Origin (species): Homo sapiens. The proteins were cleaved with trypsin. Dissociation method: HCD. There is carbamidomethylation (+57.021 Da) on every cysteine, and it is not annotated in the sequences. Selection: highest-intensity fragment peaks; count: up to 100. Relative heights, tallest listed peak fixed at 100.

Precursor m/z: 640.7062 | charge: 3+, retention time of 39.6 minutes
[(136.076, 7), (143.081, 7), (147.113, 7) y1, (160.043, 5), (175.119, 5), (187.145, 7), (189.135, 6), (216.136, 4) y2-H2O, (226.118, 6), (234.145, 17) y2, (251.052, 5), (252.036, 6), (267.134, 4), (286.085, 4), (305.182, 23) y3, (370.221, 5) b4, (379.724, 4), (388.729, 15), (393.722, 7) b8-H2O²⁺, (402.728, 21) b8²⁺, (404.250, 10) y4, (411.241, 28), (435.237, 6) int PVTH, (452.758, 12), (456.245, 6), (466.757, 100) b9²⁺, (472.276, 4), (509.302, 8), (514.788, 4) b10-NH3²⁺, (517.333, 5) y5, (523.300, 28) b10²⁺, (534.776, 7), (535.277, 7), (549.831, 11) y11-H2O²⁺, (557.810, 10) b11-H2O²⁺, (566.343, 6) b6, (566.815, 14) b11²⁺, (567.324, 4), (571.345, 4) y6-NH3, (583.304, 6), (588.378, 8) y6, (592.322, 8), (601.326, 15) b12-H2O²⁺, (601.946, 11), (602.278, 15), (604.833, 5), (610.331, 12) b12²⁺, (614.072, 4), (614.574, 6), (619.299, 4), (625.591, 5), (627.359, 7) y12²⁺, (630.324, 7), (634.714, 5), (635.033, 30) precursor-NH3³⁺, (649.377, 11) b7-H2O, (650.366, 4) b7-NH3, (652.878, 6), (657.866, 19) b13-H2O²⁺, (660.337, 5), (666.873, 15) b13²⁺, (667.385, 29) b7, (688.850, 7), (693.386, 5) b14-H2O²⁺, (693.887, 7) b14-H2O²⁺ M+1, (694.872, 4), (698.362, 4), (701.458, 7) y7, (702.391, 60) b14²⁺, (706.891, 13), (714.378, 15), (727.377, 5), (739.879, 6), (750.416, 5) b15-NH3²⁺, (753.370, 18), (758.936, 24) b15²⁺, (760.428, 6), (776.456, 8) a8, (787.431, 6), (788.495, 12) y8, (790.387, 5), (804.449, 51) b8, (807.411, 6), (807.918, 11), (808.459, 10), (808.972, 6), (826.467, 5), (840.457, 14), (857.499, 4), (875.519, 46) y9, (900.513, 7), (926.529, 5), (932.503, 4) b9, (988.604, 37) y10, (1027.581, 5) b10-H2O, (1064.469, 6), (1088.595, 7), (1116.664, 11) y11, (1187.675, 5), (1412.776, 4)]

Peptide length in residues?
It has 19 residues.

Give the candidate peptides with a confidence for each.
* GGVRPVTHQLSSLALVASK [99%]